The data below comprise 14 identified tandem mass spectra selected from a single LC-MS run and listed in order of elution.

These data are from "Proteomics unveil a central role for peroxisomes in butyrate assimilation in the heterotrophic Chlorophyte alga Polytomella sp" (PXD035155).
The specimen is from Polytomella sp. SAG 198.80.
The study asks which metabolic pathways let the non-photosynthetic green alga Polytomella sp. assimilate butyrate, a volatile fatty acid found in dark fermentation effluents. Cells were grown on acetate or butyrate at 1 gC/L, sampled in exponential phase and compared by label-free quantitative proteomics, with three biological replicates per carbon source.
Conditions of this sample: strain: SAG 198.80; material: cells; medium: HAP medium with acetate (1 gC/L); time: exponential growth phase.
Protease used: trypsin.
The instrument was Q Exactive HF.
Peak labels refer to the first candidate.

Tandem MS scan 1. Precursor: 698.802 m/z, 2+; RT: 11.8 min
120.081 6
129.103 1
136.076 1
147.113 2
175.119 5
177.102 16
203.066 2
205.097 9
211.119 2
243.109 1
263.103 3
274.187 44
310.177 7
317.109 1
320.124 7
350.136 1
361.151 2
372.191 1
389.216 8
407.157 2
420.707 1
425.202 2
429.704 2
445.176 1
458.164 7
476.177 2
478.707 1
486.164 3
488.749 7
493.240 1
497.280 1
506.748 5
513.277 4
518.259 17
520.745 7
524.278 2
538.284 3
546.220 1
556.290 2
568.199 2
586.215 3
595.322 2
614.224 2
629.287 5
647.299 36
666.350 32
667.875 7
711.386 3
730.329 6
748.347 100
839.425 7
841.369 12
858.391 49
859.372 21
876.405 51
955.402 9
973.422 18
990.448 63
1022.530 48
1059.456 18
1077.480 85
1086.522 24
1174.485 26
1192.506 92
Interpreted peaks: 175.119 (y1) | 274.187 (y2) | 389.216 (y3) | 518.259 (y4) | 647.299 (y5) | 748.347 (y6) | 876.405 (y7) | 990.448 (y8) | 1077.480 (y9) | 1192.506 (y10) | 205.097 (b2) | 320.124 (b3) | 407.157 (b4) | 372.191 (y3-NH3) | 629.287 (y5-H2O) | 858.391 (y7-H2O) | 859.372 (y7-NH3) | 429.704 (y7-H2O++) | 973.422 (y8-NH3) | 177.102 (a2) | 203.066 (DS internal) | 243.109 (NQ internal) | 263.103 (FD internal) | 317.109 (DSN internal) | 350.136 (FDS internal) | 120.081 (imm F)
Call: GFDSNQTEEDVR
Confidence in the match: 0.99
Next best: none
Molecular formula: C56H85N17O25; Bond coverage: 10 of 11; Source protein: RRM domain-containing protein (PPAR00522_LOCUS21286, A0A7S0VK70); Residues the ladder does not order: G1-F2
Another precursor seems to contribute: ARPSTPTM[+15.9949]LDYK [z=2] - 147.113 (y1) | 310.177 (y2) | 425.202 (y3) | 513.277 (b5) | 538.284 (y4) | 1086.522 (b10)

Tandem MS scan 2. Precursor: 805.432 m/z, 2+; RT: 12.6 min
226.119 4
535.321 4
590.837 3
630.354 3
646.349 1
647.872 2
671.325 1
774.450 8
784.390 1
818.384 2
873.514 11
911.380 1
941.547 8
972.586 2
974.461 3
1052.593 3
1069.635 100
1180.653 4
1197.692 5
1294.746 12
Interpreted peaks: 774.450 (y6) | 873.514 (y7) | 972.586 (y8) | 1069.635 (y9) | 535.321 (y9++) | 1197.692 (y10) | 1294.746 (y11) | 647.872 (y11++) | 590.837 (y10-NH3++) | 226.119 (PQ internal)
Call: ADEPQPVVTEQIRK
Confidence in the match: 0.90
Next best: none
Molecular formula: C69H116N20O24; Bond coverage: 6 of 13; Source protein: adenylate kinase (PPAR00522_LOCUS13274, A0A7S0V1Q0); Residues the ladder does not order: A1-E3, T9-K14

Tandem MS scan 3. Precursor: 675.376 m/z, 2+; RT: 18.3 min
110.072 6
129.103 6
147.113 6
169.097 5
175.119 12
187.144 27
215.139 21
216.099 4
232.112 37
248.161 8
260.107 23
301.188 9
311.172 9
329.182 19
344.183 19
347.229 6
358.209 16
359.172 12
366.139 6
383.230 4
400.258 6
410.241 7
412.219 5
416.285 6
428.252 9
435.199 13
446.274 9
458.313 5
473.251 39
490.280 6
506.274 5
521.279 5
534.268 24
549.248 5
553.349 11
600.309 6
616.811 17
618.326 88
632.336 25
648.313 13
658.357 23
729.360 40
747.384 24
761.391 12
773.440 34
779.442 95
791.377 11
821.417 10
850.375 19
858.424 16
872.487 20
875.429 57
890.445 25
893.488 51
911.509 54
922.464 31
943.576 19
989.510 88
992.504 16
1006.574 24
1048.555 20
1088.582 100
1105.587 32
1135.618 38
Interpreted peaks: 147.113 (y1) | 416.285 (y4) | 553.349 (y5) | 779.442 (y7) | 893.488 (y8) | 1006.574 (y9) | 1135.618 (y10) | 215.139 (b2) | 344.183 (b3) | 129.103 (y1-H2O) | 187.144 (a2) | 435.199 (PEHA internal) | 534.268 (PEHAV internal) | 110.072 (imm H)
Call: TLELNPEHAVVK
Confidence in the match: 0.99
Next best: none
Molecular formula: C60H100N16O19; Bond coverage: 7 of 11; Source protein: Heat shock protein 90 (PPAR00522_LOCUS21961, A0A7S0YTP6); Residues the ladder does not order: T1-L2, P6-E7, A9-V11
Another precursor seems to contribute: C[+57.0215]VVIEQPYGGPK [z=2] - 260.107 (b2) | 301.188 (y3) | 358.209 (y4) | 618.326 (y6) | 729.360 (b6) | 875.429 (y8)

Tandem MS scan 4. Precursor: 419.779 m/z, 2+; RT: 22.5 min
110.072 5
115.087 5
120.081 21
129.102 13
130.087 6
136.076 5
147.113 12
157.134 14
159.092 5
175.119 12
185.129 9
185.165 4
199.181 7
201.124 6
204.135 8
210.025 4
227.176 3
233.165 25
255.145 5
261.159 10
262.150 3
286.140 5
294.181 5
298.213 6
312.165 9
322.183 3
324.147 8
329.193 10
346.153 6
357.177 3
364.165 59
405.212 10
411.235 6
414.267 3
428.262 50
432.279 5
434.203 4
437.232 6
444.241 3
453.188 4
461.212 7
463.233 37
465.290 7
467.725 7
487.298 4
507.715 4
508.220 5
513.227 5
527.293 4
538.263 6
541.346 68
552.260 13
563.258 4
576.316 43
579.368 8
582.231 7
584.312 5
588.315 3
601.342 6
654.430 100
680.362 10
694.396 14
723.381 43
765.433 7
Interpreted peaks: 175.119 (y1) | 329.193 (y3) | 428.262 (y4) | 541.346 (y5) | 654.430 (y6) | 185.129 (b2) | 298.213 (b3) | 255.145 (y2-NH3) | 312.165 (y3-NH3) | 411.235 (y4-NH3) | 157.134 (a2)
Call: AIIIVGPR
Confidence in the match: 0.99
Next best: none
Molecular formula: C39H71N11O9; Bond coverage: 5 of 7; Source protein: pyruvate decarboxylase (PPAR00522_LOCUS7740, A0A7S0YE52); Residues the ladder does not order: A1-I2, G6-P7

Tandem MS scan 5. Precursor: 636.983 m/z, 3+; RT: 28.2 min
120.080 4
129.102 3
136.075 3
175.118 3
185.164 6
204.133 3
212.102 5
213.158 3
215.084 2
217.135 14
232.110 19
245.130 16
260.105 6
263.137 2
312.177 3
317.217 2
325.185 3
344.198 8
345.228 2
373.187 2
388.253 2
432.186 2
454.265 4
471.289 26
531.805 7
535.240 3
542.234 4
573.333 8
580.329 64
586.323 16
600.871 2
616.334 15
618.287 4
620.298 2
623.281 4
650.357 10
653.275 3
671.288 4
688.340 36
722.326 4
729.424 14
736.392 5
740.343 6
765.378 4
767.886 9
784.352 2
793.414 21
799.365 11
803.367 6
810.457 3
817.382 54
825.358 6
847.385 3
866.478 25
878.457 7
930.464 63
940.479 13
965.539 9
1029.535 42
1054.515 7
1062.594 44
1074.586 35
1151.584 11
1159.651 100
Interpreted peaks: 204.133 (y2) | 317.217 (y3) | 388.253 (y4) | 573.333 (y6) | 736.392 (y7) | 793.414 (y8) | 940.479 (y9) | 1054.515 (y10) | 1151.584 (y11) | 213.158 (b2) | 129.102 (y1-H2O) | 740.343 (b7-H2O) | 185.164 (a2) | 120.080 (imm F) | 136.075 (imm Y)
Call: VLDNNTTPNFGYNAAIGK
Confidence in the match: 0.90
Next best: none
Molecular formula: C84H129N23O28; Bond coverage: 10 of 17; Source protein: Uncharacterized protein (PPAR00522_LOCUS17685, A0A7S0VJG3); Residues the ladder does not order: V1-L2, D3-T7, N13-A14, G17-K18

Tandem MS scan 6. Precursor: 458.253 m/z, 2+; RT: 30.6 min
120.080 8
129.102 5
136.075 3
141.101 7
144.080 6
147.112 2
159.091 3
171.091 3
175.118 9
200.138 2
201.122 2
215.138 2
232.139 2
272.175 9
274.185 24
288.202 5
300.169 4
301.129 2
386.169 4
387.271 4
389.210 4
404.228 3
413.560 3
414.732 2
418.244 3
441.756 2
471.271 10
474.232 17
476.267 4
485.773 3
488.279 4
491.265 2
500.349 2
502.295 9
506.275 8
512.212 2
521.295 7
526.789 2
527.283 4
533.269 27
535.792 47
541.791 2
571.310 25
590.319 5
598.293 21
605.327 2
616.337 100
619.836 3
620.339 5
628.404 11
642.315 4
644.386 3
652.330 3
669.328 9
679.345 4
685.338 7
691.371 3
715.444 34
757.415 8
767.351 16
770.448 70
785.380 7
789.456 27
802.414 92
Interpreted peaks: 175.118 (y1) | 274.185 (y2) | 389.210 (y3) | 502.295 (y4) | 616.337 (y5) | 802.414 (y6) | 300.169 (b2) | 642.315 (b5) | 272.175 (a2) | 159.091 (imm W)
Call: IWNLDVR
Confidence in the match: 0.99
Next best: none
Molecular formula: C42H66N12O11; Bond coverage: 6 of 6; Residues the ladder does not order: none

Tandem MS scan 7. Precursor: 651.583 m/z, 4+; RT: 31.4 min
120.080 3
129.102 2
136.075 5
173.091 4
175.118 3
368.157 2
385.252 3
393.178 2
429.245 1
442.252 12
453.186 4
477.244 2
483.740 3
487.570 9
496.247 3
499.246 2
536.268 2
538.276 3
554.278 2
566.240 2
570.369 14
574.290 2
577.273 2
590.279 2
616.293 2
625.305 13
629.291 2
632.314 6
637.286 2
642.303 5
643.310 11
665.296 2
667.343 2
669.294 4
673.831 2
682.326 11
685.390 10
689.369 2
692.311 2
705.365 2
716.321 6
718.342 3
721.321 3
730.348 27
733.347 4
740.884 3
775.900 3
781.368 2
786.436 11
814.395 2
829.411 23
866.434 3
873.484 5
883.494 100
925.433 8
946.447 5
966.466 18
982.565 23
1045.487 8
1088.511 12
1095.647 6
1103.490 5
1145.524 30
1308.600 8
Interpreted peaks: 175.118 (y1) | 385.252 (y3) | 570.369 (y5) | 685.390 (y6) | 786.436 (y7) | 883.494 (y8) | 442.252 (y8++) | 982.565 (y9) | 1095.647 (y10) | 173.091 (a2) | 368.157 (GYF internal) | 499.246 (PTDGK internal) | 120.080 (imm F) | 136.075 (imm Y)
Call: AEGYFIVHADNQYIVPTDGKPIR
Confidence in the match: 0.90
Next best: none
Molecular formula: C119H179N31O35; Bond coverage: 8 of 22; Source protein: DNA-directed RNA polymerase subunit (PPAR00522_LOCUS10143, A0A6U0VHR6); Residues the ladder does not order: A1-Y13, G19-K20, P21-I22

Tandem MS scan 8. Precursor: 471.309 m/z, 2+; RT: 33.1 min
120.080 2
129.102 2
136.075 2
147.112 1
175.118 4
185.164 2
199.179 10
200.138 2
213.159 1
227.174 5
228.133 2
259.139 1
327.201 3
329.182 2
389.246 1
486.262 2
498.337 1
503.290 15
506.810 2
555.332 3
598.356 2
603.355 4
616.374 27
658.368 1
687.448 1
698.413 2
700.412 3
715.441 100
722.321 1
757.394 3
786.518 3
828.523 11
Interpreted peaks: 175.118 (y1) | 389.246 (y3) | 503.290 (y4) | 616.374 (y5) | 715.441 (y6) | 828.523 (y7) | 227.174 (b2) | 259.139 (y2-NH3) | 486.262 (y4-NH3) | 698.413 (y6-NH3) | 199.179 (a2) | 185.164 (IV-CO internal) | 200.138 (IN-CO internal) | 213.159 (IV internal) | 228.133 (IN internal) | 327.201 (VIN internal) | 329.182 (NLT internal)
Call: LIVINLTR
Confidence in the match: 0.99
Next best: none
Molecular formula: C43H80N12O11; Bond coverage: 6 of 7; Source protein: RRM domain-containing protein (PPAR00522_LOCUS10828, A0A7S0V191); Residues the ladder does not order: L6-T7

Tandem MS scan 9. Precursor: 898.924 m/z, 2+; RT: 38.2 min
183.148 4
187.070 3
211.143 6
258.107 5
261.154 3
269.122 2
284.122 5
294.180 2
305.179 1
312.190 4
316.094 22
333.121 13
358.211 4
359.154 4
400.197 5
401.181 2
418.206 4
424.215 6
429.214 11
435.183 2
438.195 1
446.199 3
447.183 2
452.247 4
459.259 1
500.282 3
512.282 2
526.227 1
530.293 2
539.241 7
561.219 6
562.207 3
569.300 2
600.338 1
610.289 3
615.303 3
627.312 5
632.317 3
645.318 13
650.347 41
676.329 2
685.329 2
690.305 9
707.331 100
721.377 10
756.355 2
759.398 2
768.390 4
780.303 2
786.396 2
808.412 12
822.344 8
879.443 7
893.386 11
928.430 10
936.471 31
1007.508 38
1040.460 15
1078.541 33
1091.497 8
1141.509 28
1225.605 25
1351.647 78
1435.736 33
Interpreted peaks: 261.154 (y2) | 424.215 (y3) | 539.241 (y4) | 707.331 (y6) | 893.386 (y8) | 1040.460 (y9) | 1141.509 (y10) | 1351.647 (y12) | 676.329 (y12++) | 333.121 (b3) | 446.199 (b4) | 690.305 (y6-NH3) | 438.195 (y8-H2O++) | 269.122 (b3-CH4SO) | 316.094 (b3-NH3) | 526.227 (b5-NH3) | 418.206 (a4) | 183.148 (LP-CO internal) | 187.070 (AD internal) | 211.143 (LP internal) | 284.122 (ADP internal) | 294.180 (PLT-H2O internal) | 312.190 (PLT internal) | 435.183 (TFAD internal) | 447.183 (PADY internal) | 459.259 (PLTF internal) | 530.293 (PLTFA internal) | 645.318 (PLTFAD internal)
Call: QGM[+15.9949]LPLTFADPADYNK
Confidence in the match: 0.99
Next best: none
Molecular formula: C80H121N19O26S; Bond coverage: 9 of 15; Residues the ladder does not order: Q1-M3, P5-L6, A9-D10, P11-A12, N15-K16

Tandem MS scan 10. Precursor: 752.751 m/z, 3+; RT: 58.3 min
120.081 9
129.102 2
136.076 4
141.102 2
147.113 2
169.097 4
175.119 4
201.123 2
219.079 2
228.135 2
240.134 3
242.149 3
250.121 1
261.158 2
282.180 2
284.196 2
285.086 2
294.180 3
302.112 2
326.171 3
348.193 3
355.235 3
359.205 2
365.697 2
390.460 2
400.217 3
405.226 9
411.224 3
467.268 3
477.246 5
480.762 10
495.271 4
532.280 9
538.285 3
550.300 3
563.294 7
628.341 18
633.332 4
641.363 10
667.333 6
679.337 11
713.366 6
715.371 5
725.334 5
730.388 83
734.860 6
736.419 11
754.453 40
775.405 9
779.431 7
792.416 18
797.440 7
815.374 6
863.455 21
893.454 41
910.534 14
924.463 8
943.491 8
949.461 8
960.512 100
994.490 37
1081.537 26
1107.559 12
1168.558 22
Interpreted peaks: 147.113 (y1) | 294.180 (y2) | 550.300 (y4) | 679.337 (y5) | 792.416 (y6) | 863.455 (y7) | 960.512 (y8) | 480.762 (y8++) | 730.388 (y13++) | 284.196 (b3) | 797.440 (b9) | 910.534 (b10) | 129.102 (y1-H2O) | 775.405 (y6-NH3) | 943.491 (y8-NH3) | 779.431 (b9-H2O) | 141.102 (PA-CO internal) | 169.097 (PA internal) | 201.123 (SL internal) | 240.134 (PAA internal) | 242.149 (LQ internal) | 282.180 (LPA internal) | 355.235 (LLQ internal) | 411.224 (PAIE internal) | 667.333 (PAIEQQ internal) | 120.081 (imm F)
Call: LGLLQAGGSLPAAFPAIEQQFK
Confidence in the match: 0.90
Next best: none
Molecular formula: C105H166N26O29; Bond coverage: 10 of 21; Source protein: SAC domain-containing protein (PPAR00522_LOCUS1288, A0A7S0URE1); Residues the ladder does not order: L1-L3, L4-S9, P11-F14

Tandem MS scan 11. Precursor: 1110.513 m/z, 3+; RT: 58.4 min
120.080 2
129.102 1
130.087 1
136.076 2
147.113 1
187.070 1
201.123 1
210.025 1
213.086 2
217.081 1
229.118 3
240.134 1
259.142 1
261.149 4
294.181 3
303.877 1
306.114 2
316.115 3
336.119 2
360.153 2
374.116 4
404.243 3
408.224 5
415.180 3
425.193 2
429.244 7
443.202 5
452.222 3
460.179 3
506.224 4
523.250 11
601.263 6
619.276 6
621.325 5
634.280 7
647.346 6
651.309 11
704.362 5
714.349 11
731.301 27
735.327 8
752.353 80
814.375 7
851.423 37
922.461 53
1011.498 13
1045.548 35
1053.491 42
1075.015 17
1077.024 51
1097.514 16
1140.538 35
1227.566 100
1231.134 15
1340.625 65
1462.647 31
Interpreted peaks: 147.113 (y1) | 294.181 (y2) | 408.224 (y3) | 523.250 (y4) | 651.309 (y5) | 752.353 (y6) | 851.423 (y7) | 922.461 (y8) | 1053.491 (y9) | 1140.538 (y10) | 1227.566 (y11) | 619.276 (b5) | 129.102 (y1-H2O) | 130.087 (y1-NH3) | 506.224 (y4-NH3) | 634.280 (y5-NH3) | 735.327 (y6-NH3) | 240.134 (b2-H2O) | 601.263 (b5-H2O) | 714.349 (b6-H2O) | 187.070 (DA internal) | 201.123 (LS internal) | 229.118 (ID internal) | 306.114 (SSM internal) | 316.115 (DAE internal) | 415.180 (DAEV internal) | 120.080 (imm F)
Call: EKM[+15.9949]DVIDLEDEEIDAEVLSSMAVTQDNFK
Confidence in the match: 0.90
Next best: none
Molecular formula: C140H225N33O56S2; Bond coverage: 12 of 28; Source protein: Cell division cycle protein 48 (PPAR00522_LOCUS7391, A0A6U0V8L6); Residues the ladder does not order: E1-V5, I6-L18

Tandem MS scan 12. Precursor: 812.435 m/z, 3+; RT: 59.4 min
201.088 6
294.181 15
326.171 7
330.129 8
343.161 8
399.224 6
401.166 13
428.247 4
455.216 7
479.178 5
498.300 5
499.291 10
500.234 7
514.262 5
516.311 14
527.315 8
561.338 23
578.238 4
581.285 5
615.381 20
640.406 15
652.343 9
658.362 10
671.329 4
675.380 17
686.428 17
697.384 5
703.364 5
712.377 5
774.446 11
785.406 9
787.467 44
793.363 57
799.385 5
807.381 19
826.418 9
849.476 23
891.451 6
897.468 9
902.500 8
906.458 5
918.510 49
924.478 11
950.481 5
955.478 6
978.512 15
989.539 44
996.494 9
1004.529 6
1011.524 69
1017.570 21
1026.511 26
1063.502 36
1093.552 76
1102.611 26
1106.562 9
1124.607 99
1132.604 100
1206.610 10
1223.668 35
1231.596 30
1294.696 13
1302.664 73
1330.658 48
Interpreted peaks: 516.311 (y4) | 615.381 (y5) | 686.428 (y6) | 849.476 (y7) | 978.512 (y8) | 1093.552 (y9) | 1206.610 (y10) | 652.343 (y11++) | 1004.529 (y17++) | 428.247 (b4) | 527.315 (b5) | 640.406 (b6) | 787.467 (b7) | 918.510 (b8) | 1017.570 (b9) | 1132.604 (b10) | 498.300 (y4-H2O) | 499.291 (y4-NH3) | 785.406 (b14-NH3++) | 326.171 (DPI internal) | 399.224 (GLEV internal) | 479.178 (DEYA internal)
Call: KGLEVLFMVDPIDEYAVQQLK
Confidence in the match: 0.99
Next best: none
Molecular formula: C112H179N25O33S; Bond coverage: 14 of 20; Source protein: Histidine kinase/HSP90-like ATPase domain-containing protein (PPAR00522_LOCUS4329, A0A7S0YC02); Residues the ladder does not order: K1-E4, Q18-K21

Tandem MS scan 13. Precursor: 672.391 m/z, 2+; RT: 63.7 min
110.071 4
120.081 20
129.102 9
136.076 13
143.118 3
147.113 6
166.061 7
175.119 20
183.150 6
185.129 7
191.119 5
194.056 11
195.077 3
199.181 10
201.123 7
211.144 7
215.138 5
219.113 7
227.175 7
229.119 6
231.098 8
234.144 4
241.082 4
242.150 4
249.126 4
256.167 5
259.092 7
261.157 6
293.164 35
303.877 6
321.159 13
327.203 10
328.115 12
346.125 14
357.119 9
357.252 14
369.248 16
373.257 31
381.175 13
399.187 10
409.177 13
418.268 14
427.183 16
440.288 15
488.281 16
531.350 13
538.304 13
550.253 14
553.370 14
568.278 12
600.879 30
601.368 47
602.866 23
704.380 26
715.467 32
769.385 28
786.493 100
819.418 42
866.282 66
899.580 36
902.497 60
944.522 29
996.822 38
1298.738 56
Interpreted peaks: 147.113 (y1) | 234.144 (y2) | 418.268 (y4) | 531.350 (y5) | 715.467 (y7) | 899.580 (y9) | 259.092 (b2) | 346.125 (b3) | 129.102 (y1-H2O) | 241.082 (b2-H2O) | 328.115 (b3-H2O) | 427.183 (b4-H2O) | 231.098 (a2)
Call: EESVIAAILALSK
Confidence in the match: 0.90
Next best: none
Molecular formula: C60H106N14O20; Bond coverage: 8 of 12; Source protein: Uncharacterized protein (PPAR00522_LOCUS7547, A0A7S0YHR9); Residues the ladder does not order: I5-A6, A7-I8, A10-L11

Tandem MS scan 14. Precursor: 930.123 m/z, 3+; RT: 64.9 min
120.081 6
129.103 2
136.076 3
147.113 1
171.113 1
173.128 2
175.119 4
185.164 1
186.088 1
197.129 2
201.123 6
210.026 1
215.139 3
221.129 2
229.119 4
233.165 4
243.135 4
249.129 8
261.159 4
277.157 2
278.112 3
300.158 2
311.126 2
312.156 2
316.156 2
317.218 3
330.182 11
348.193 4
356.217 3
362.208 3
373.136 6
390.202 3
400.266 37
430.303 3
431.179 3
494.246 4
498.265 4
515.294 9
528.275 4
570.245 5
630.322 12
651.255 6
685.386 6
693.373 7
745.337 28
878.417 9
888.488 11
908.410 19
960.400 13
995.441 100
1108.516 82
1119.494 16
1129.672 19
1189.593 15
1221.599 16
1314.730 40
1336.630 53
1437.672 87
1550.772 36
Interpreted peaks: 175.119 (y1) | 400.266 (y3) | 515.294 (y4) | 630.322 (y5) | 745.337 (y6) | 908.410 (y7) | 995.441 (y8) | 1108.516 (y9) | 1221.599 (y10) | 1336.630 (y11) | 1437.672 (y12) | 1550.772 (y13) | 201.123 (b2) | 348.193 (b3) | 498.265 (y4-NH3) | 330.182 (b3-H2O) | 685.386 (b6-H2O) | 173.128 (a2) | 197.129 (LT-H2O internal) | 215.139 (LT internal) | 229.119 (DL internal) | 233.165 (FL-CO internal) | 243.135 (LE internal) | 261.159 (FL internal) | 277.157 (LY internal) | 278.112 (YN internal) | 356.217 (LEL internal) | 362.208 (TFL internal) | 373.136 (NEE internal) | 390.202 (FLE internal) | 120.081 (imm F) | 136.076 (imm Y)
Call: VTFLELYNEELTDLLSYDDDPKR
Confidence in the match: 0.99
Next best: none
Molecular formula: C125H190N28O44; Bond coverage: 14 of 22; Source protein: Kinesin-like protein (PPAR00522_LOCUS15796, A0A7S0V742); Residues the ladder does not order: V1-T2, L4-E10, P21-K22